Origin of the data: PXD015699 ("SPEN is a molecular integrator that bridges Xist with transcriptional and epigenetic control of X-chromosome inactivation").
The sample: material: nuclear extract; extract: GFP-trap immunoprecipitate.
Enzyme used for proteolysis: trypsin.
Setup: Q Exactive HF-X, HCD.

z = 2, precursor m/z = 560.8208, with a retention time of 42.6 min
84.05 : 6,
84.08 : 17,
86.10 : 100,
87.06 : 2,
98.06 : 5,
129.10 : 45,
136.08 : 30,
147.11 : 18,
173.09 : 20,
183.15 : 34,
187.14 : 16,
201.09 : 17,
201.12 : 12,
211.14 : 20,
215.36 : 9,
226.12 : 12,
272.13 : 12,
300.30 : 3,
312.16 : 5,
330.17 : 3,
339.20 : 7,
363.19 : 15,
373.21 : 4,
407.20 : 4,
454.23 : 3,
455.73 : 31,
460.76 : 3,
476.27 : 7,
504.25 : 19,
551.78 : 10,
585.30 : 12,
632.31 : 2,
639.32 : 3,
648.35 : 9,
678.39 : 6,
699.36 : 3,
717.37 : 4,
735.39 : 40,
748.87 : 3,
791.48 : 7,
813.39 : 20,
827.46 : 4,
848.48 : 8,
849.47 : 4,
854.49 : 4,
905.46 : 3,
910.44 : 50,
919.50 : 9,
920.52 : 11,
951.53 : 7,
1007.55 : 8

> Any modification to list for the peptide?
No, none to report.

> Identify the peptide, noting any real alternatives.
#1 LSEIVREFK (almost certain, 99%)

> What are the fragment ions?
86.10: imm(L/I) | 129.10: y1-H2O | 147.11: y1 | 84.08: imm(K-NH3) | 201.12: b2 | 920.52: y7 | 1007.55: y8 | 791.48: y6 | 84.05: imm(E-H2O) | 678.39: y5 | 312.16: b3-H2O | 827.46: b7 | 330.17: b3 | 460.76: y7 2+
Another precursor seems to contribute: EAALSTALSEK (2+), giving 201.09: b2 | 272.13: b3 | 363.19: y3 | 476.27: y4 | 648.35: y6 | 735.39: y7 | 919.50: y9